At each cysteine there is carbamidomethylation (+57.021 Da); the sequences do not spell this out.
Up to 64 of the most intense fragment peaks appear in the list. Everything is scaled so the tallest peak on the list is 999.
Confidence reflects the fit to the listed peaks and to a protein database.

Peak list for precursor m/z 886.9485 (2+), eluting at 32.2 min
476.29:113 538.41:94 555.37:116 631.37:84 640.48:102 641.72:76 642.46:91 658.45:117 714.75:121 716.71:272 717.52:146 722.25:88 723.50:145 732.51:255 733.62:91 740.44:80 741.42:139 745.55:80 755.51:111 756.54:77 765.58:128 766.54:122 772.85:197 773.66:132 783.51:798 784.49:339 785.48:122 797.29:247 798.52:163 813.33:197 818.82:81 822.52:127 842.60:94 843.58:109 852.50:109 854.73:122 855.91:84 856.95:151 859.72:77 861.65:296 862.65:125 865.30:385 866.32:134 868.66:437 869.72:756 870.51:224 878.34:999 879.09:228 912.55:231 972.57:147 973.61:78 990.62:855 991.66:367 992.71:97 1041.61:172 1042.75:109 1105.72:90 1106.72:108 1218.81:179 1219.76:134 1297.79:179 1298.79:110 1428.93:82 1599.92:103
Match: MPLGRIDEETTANIGR
Match confidence: 0.99
Theoretical neutral mass: 1771.8887 Da
Mass error: -3.5 ppm
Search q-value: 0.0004
Protein: Uncharacterized protein YqjE (yqjE, P54542)
Protein's organism: Bacillus subtilis
Neutral mass: 1771.882 Da
Peak assignments:
* 631.37 = y6
* 732.51 = y7
* 861.65 = y8
* 990.62 = y9
* 1105.72 = y10
* 1218.81 = y11
* 716.71 = y13^2+
* 555.37 = b5
* 783.51 = b7
* 912.55 = b8
* 1041.61 = b9
* 972.57 = y9-H2O
* 538.41 = b5-NH3
* 765.58 = b7-H2O
* 1297.79 = b12-NH3
* 640.48 = a6
* 755.51 = a7
* 878.34 = precursor-H2O^2+
* 733.62 = y7 iso1
* 784.49 = b7 iso1
* 862.65 = y8 iso1
* 991.66 = y9 iso1
* 1042.75 = b9 iso1
* 1219.76 = y11 iso1
* 1298.79 = b12-NH3 iso1

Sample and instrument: Sample source (organism): Bacillus subtilis subsp. subtilis str. 168. Sample conditions: strain: 168 trp+; material: cells (intracellular proteins); extract: Arg-C digest; method: LTQ Orbitrap Elite, CID. The experiment used CID for fragmentation. Fragment m/z values are accurate only to about 0.5.